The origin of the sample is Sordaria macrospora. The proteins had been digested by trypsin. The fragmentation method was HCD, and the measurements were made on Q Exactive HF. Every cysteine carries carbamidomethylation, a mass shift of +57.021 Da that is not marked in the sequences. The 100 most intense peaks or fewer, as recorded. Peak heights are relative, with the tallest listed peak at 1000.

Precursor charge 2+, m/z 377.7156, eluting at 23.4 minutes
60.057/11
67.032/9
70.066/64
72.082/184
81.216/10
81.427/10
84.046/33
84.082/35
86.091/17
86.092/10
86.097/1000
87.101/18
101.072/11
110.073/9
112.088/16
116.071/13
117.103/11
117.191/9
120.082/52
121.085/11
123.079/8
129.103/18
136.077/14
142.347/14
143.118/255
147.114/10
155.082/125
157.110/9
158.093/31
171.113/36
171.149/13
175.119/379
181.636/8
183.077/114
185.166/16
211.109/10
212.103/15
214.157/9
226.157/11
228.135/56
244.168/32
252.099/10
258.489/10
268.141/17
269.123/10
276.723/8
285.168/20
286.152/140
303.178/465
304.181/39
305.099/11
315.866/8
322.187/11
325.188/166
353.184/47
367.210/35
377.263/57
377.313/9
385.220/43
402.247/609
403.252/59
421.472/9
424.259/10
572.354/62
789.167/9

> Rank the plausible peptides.
1) [-17.0265]-QAGLVQR | very high

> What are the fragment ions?
V immonium at 72.082, a1 at 84.046, L/I immonium at 86.097, L/I immonium isotope at 87.101, Q immonium at 101.072, R-NH3 immonium at 112.088, internal GL-CO at 143.118, a2 at 155.082, y1-H2O at 157.110, y1-NH3 at 158.093, internal GL at 171.113, y1 at 175.119, b2 at 183.077, a3 at 212.103, internal VQ at 228.135, y2-H2O at 285.168, y2-NH3 at 286.152, y2 at 303.178, y2 isotope at 304.181, a4 at 325.188, b4 at 353.184, y3-NH3 at 385.220, y3 at 402.247, y3 isotope at 403.252, y5 at 572.354

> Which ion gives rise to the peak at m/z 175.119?
The peak at m/z 175.119 is y1: the last residue (R), charge 1+.